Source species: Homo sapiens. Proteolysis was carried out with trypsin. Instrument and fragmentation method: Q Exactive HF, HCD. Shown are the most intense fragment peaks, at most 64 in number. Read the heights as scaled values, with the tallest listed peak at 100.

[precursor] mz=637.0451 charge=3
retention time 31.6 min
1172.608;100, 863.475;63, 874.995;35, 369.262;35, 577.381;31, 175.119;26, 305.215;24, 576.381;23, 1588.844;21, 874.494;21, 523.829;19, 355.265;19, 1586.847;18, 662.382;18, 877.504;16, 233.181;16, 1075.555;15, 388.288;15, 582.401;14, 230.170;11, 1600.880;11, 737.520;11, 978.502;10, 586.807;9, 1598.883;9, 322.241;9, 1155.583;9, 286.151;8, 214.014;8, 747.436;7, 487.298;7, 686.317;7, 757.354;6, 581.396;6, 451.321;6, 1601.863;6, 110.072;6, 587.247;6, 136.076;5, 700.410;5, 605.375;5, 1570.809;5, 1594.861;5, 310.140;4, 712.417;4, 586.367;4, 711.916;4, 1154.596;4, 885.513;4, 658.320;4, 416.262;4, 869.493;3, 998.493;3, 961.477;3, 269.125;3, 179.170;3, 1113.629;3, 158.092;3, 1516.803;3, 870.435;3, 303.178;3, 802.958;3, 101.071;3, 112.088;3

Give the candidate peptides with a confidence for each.
[+304.2071]-K[+304.2071]PPDYNVALQR (almost certain, 99%)

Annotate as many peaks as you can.
y_10 at 1172.608; y_7 at 863.475; b_1++ at 369.262; y_1 at 175.119; intact tag at 305.215; b_4++ at 523.829; b_6++ at 662.382; y_9 at 1075.555; b_1 at 737.520; y_8 at 978.502; y_10++ at 586.807; y_10-NH3 at 1155.583; y_2-NH3 at 286.151; b_8++ at 747.436; y_4 at 487.298; PPDYNV internal at 686.317; PPDYN internal at 587.247; imm(Y) at 136.076; y_6 at 700.410; PPD internal at 310.140; b_7++ 13C at 712.417; y_5 at 586.367; b_7++ at 711.916; y_10-H2O at 1154.596; y_3 at 416.262; y_8-NH3 at 961.477; y_1-NH3 at 158.092; y_2 at 303.178; imm(Q) at 101.071; imm(R-NH3) at 112.088